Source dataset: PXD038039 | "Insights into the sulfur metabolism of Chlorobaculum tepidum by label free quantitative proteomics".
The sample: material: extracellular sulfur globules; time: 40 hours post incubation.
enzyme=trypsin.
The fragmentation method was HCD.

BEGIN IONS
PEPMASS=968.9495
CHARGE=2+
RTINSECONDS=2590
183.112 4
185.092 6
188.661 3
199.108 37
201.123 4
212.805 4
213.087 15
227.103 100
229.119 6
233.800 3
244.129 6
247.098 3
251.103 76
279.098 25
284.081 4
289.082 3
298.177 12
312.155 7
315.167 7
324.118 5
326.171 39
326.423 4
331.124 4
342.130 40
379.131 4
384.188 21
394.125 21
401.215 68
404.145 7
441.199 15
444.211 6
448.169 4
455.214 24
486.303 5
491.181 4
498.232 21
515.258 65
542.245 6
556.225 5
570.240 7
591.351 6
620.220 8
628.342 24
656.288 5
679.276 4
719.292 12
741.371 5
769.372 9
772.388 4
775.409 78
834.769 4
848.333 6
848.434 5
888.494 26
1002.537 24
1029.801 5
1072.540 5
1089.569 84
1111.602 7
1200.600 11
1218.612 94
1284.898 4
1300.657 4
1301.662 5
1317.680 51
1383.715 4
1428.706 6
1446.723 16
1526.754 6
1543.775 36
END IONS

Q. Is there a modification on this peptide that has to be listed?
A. No, nothing to report.

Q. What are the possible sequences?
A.
1. DYDPEVESNIFINPER: 99%

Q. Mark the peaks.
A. 401.215 [y3]; 515.258 [y4]; 628.342 [y5]; 775.409 [y6]; 888.494 [y7]; 1002.537 [y8]; 1089.569 [y9]; 1218.612 [y10]; 1317.680 [y11]; 1446.723 [y12]; 1543.775 [y13]; 772.388 [y13^2]; 279.098 [b2]; 394.125 [b3]; 491.181 [b4]; 620.220 [b5]; 719.292 [b6]; 848.333 [b7]; 384.188 [y3-NH3]; 498.232 [y4-NH3]; 1072.540 [y9-NH3]; 1200.600 [y10-H2O]; 1300.657 [y11-NH3]; 1428.706 [y12-H2O]; 1526.754 [y13-NH3]; 251.103 [a2]; 185.092 [int. DP-CO]; 199.108 [int. PE-CO]; 201.123 [int. EV-CO]; 213.087 [int. DP]; 227.103 [int. PE]; 229.119 [int. EV]; 315.167 [int. SNI]; 324.118 [int. DPE-H2O]; 326.171 [int. PEV]; 331.124 [int. ESN]; 342.130 [int. DPE]; 441.199 [int. DPEV]; 444.211 [int. ESNI]; 455.214 [int. PEVE]; 542.245 [int. PEVES]; 656.288 [int. PEVESN]; 1301.662 [y11-NH3 isotope]

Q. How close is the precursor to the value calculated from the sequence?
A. Compared with the calculated m/z (968.9498), the error amounts to -0.3 ppm.

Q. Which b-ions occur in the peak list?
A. b2, b3, b4, b5, b6 and b7.

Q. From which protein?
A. Transcription termination/antitermination protein NusA (nusA, Q8KFT2), residues 59 to 74.